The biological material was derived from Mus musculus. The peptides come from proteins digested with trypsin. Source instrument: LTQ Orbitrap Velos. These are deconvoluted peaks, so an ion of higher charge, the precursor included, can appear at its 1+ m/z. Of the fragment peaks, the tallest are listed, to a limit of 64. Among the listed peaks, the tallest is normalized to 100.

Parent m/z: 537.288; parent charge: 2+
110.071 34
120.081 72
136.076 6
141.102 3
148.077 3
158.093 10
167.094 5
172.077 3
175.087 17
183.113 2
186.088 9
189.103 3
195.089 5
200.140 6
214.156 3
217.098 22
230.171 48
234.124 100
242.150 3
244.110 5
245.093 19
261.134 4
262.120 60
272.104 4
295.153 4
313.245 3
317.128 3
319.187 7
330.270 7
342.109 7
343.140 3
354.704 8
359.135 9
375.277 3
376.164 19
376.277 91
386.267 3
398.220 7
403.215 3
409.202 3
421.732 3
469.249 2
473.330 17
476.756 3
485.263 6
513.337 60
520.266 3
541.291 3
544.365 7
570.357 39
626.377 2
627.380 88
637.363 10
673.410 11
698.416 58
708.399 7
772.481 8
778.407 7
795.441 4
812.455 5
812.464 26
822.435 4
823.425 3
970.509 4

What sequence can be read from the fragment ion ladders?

The neutral mass of the precursor (m/z 537.288, 2+) is 1072.561 Da.

y-ion ladder, read starting at the C-terminus, from H2O plus a proton (19.018):
y1 376.277: +357.259 = K(+229.16)
y2 513.337: +137.060 = H
y3 570.357: +57.020 = G
y4 627.380: +57.023 = G
y5 698.416: +71.036 = A
y6 812.455: +114.039 = N
Difference between MH+ and the last y ion: 261.11 = maybe F + N; order not shown

Stepping through the b ions from the N-terminus, beginning from a proton (1.007):
b2 262.120: +261.113 = maybe F + N; order not shown
b3 376.164: +114.044 = N

What the steps support is [gap 261.113]NAGGHK(tmt); they leave the rest open.

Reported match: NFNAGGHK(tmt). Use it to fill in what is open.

The gap of 261.113 is NF, calculated 261.111.
Peptide mass: 1072.562 Da (calculated).

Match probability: 0.99
What each peak is: y1+ 376.28, y2+ 513.34, y3+ 570.36, y4+ 627.38, y5+ 698.42, y6+ 812.46, b2+ 262.12, b3+ 376.16, y6-NH3+ 795.44, y6-NH3++ 398.22, b2-H2O+ 244.11, b2-NH3+ 245.09, b3-NH3+ 359.14, a2+ 234.12, int. NA-CO 158.09, int. GH-CO 167.09, int. NA 186.09, int. GH 195.09, imm. H 110.07, imm. F 120.08, intact tag 230.17